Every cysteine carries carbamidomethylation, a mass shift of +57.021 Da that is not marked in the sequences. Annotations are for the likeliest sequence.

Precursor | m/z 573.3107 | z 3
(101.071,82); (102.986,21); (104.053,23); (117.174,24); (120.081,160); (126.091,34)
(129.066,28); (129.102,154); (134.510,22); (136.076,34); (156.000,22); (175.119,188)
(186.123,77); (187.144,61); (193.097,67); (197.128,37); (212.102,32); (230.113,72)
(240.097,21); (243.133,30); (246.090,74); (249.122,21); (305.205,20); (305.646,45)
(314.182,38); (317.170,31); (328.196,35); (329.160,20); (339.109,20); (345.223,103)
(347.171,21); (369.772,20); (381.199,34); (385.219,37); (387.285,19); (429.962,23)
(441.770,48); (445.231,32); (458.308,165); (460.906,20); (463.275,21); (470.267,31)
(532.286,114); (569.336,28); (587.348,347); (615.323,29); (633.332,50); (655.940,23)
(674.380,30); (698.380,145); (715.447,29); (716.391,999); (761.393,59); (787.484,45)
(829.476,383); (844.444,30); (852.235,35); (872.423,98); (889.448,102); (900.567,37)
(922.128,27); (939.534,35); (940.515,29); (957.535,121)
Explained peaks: 175.119 [y1+ +R] | 345.223 [y2+ +K(+42.01)] | 458.308 [y3+ +L] | 587.348 [y4+ +E] | 716.391 [y5+ +E] | 829.476 [y6+ +I] | 957.535 [y7+ +Q] | 186.123 [b2+ +GK] | 314.182 [b3+ +Q] | 385.219 [b4+ +A] | 532.286 [b5+ +F] | 633.332 [b6+ +T] | 317.170 [b6++] | 761.393 [b7+ +Q] | 381.199 [b7++] | 889.448 [b8+ +Q] | 445.231 [b8++] | 328.196 [y2-NH3+] | 569.336 [y4-H2O+] | 698.380 [y5-H2O+] | 940.515 [y7-NH3+] | 470.267 [y7-H2O++] | 615.323 [b6-H2O+] | 872.423 [b8-NH3+] | 212.102 [int(TQ-H2O)] | 230.113 [int(TQ)] | 243.133 [int(IE)] | 249.122 [int(FT)] | 347.171 [int(QAF)] | 101.071 [Q immonium] | 120.081 [F immonium] | 126.091 [K(ac)-NH3 immonium]
Possible peptides:
* GKQAFTQQIEELK(+42.01)R	99%
Mods: acetylation on K13
Formula: C75H124N22O24
Precursor mass error: -3.3 ppm
Share of listed intensity explained: 77%
Cleavages seen: 12 of 13
Observed mass: 1716.910 Da
Residues whose order the peaks leave open: G1-K2

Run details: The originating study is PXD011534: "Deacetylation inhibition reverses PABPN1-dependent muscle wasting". Sample species: Mus musculus. Muscle protein reduced (DTT), alkylated (IAA), trypsin-digested; acetyl-lysine peptides enriched with PTMScan immunoaffinity beads, C18 cleanup; one-hour gradient on Q Exactive HF, technical duplicates. Recorded for this sample: genotype: PABPN1 knockdown (shRNA); extract: acetyl-lysine peptide enrichment. The proteins were cleaved with trypsin.